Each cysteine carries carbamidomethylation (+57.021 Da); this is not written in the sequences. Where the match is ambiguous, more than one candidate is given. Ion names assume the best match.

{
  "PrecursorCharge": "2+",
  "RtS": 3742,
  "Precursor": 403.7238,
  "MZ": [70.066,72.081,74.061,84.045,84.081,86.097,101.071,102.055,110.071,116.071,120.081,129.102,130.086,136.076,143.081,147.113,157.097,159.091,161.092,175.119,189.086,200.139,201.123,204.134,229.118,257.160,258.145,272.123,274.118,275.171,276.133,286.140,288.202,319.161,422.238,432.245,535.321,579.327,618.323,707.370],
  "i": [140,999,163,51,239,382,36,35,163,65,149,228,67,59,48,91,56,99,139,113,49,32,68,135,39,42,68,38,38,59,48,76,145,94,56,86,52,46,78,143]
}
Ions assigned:
ion	m/z
y1	147.11
y2	275.17
y3	422.24
y4	535.32
y6	707.37
b2	157.10
b3	272.12
y1-NH3	130.09
y2-H2O	257.16
y2-NH3	258.15
a2	129.10
int(DL-CO)	201.12
int(DL)	229.12
int(FQ)	276.13
int(GDL)	286.14
immonium V	72.08
immonium Q-NH3	84.05
immonium K-NH3	84.08
immonium L/I	86.10
immonium Q	101.07
immonium F	120.08
Rank 1: VGDLFQK [very high]
Molecular formula: C37H59N9O11 | Precursor error: -0.4 ppm | Cleavages seen: 6 of 6 | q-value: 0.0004 | Protein: Breakpoint cluster region protein (Bcr, Q6PAJ1) | Protein's organism: Mus musculus | Precursor neutral mass: 805.433 Da | Order not shown by the fragments: none

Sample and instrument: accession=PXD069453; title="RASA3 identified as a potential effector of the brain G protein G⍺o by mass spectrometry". The specimen is from Mus musculus. The sample: material: whole brain lysate immunoprecipitate; treatment: control IgG IP; extract: gel plug in-gel tryptic digest. Protease for the digest: trypsin. These spectra were measured on Q Exactive Plus.